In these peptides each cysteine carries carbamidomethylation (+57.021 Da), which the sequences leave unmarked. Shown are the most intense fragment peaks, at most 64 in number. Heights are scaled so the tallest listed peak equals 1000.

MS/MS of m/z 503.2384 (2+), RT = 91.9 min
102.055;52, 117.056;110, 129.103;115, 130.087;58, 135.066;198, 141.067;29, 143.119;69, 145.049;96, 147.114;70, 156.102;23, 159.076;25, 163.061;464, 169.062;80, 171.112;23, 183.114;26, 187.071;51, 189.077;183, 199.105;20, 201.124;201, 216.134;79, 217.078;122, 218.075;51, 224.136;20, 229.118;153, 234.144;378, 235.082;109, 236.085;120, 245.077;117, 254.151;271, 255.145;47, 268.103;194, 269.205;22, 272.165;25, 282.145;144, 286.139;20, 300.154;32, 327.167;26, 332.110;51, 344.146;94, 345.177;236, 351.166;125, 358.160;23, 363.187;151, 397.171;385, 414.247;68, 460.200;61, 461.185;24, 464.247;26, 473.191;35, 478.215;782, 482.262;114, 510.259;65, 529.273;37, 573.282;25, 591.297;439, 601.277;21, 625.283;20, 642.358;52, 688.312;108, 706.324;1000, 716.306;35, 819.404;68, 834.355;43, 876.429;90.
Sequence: EGIDIDESK, probability 99%
PTMs: none | Calculated mass: 1004.4662 Da | Precursor mass error: -3.9 ppm | Cleavages seen: 8 of 8 | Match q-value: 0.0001 | Precursor neutral mass: 1004.462 Da
Fragment matches:
102.055;52 = a1, 117.056;110 = none, 129.103;115 = y1-H2O, 130.087;58 = y1-NH3, 135.066;198 = none, 141.067;29 = none, 143.119;69 = int. GI-CO, 145.049;96 = none, 147.114;70 = y1, 156.102;23 = none, 159.076;25 = a2, 163.061;464 = none, 169.062;80 = b2-H2O, 171.112;23 = int. GI, 183.114;26 = none, 187.071;51 = b2, 189.077;183 = none, 199.105;20 = none, 201.124;201 = int. ID-CO, 216.134;79 = y2-H2O, 217.078;122 = none, 218.075;51 = none, 224.136;20 = none, 229.118;153 = int. ID, 234.144;378 = y2, 235.082;109 = none, 236.085;120 = none, 245.077;117 = int. DE, 254.151;271 = none, 255.145;47 = none, 268.103;194 = none, 269.205;22 = none, 272.165;25 = none, 282.145;144 = b3-H2O, 286.139;20 = int. GID, 300.154;32 = b3, 327.167;26 = none, 332.110;51 = int. DES, 344.146;94 = int. DID, 345.177;236 = y3-H2O, 351.166;125 = none, 358.160;23 = int. IDE, 363.187;151 = y3, 397.171;385 = b4-H2O, 414.247;68 = none, 460.200;61 = y4-H2O, 461.185;24 = y4-NH3, 464.247;26 = none, 473.191;35 = int. DIDE, 478.215;782 = y4, 482.262;114 = none, 510.259;65 = b5-H2O, 529.273;37 = none, 573.282;25 = y5-H2O, 591.297;439 = y5, 601.277;21 = none, 625.283;20 = b6-H2O, 642.358;52 = none, 688.312;108 = y6-H2O, 706.324;1000 = y6, 716.306;35 = none, 819.404;68 = y7, 834.355;43 = none, 876.429;90 = y8.

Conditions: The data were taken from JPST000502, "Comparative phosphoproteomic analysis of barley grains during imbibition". The sample: organism: Hordeum vulgare; strain: Golden Promise; material: embryo; extract: phosphopeptide enrichment (HAMMOC, titania). Cleaved with trypsin. Recorded on TripleTOF 5600.